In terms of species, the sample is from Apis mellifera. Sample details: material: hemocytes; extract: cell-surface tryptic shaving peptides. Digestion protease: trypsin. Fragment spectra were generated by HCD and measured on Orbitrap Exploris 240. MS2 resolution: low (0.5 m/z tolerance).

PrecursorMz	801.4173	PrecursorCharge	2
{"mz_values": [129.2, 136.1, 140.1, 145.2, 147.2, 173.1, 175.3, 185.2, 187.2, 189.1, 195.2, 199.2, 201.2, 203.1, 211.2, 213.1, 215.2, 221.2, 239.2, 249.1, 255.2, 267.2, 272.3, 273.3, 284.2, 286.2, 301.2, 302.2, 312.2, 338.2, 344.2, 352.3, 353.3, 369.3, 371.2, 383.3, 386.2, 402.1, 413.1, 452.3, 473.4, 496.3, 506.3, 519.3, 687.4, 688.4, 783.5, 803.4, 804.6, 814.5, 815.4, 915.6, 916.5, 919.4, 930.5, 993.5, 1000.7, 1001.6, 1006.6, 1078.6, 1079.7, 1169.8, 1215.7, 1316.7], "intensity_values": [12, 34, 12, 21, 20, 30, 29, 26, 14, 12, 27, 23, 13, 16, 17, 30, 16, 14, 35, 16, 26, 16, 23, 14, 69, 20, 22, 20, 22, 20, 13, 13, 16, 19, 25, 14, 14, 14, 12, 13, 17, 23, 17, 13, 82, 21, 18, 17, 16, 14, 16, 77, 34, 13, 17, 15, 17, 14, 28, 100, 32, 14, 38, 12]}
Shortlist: {"TALTHYLDITSNPR": "firm, 99%"}
Formula: C70H112N20O23; Theoretical neutral mass: 1600.8209 Da; Intensity explained: 45%; Backbone bonds with an ion: 9 of 13; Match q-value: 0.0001; Measured neutral mass: 1600.820 Da
Fragment assignments: {"136.1": "imm(Y)", "145.2": "a2", "173.1": "b2", "175.3": "y1", "255.2": "y2-17", "272.3": "y2", "286.2": "b3", "369.3": "b4-18 or y3-17", "386.2": "y3", "473.4": "y4", "496.3": "a5", "506.3": "b5-18", "687.4": "b6 or y6", "915.6": "y8", "916.5": "y8 iso1", "1000.7": "a9", "1078.6": "y9", "1079.7": "y9 iso1", "1215.7": "y10", "1316.7": "y11"}